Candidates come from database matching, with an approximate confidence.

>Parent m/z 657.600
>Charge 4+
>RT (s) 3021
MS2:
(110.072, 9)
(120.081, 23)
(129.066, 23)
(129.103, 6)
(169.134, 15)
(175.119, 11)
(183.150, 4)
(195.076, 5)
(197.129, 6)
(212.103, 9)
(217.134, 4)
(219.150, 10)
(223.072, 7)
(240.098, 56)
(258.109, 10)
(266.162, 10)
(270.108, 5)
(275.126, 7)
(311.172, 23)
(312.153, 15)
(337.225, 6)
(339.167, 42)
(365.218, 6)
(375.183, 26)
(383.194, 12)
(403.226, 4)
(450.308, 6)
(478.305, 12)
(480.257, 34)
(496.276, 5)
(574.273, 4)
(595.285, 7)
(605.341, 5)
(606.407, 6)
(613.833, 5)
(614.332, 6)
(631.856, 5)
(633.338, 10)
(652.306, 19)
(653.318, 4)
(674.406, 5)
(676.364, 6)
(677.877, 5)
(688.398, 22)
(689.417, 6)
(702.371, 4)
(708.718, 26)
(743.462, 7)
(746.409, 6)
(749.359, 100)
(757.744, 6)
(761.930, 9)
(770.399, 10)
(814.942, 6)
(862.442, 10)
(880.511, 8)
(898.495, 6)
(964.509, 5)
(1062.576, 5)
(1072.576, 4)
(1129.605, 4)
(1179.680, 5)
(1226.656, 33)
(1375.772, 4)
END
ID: EQVFPVDALHHKPGPLLPGDSAFR [firm, 99%]
Bonds covered: 17 of 23; Species: Homo sapiens; Observed mass: 2626.371 Da
Annotation:
175.119  y1+
480.257  y4+
595.285  y5+
652.306  y6+
749.359  y7+
375.183  y7++
862.442  y8+
1072.576  y10+
1129.605  y11+
1226.656  y12+
613.833  y12++
677.877  y13++
746.409  y14++
814.942  y15++
964.509  y18++
676.364  y19+++
1062.576  y20++
708.718  y20+++
757.744  y21+++
258.109  b2+
898.495  y17-NH3++
240.098  b2-H2O+
339.167  b3-H2O+
169.134  PV-CO internal
197.129  PV internal
266.162  HK internal
270.108  PGD internal
275.126  HH internal
312.153  PVD internal
365.218  PGPL internal
383.194  PVDA internal
478.305  PGPLL internal
496.276  PVDAL internal
633.338  PVDALH internal
110.072  Imm-H
120.081  Imm-F
614.332  y12++ isotope

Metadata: Species of origin: Homo sapiens. Digestion of the proteins employed trypsin. Fragmentation | HCD.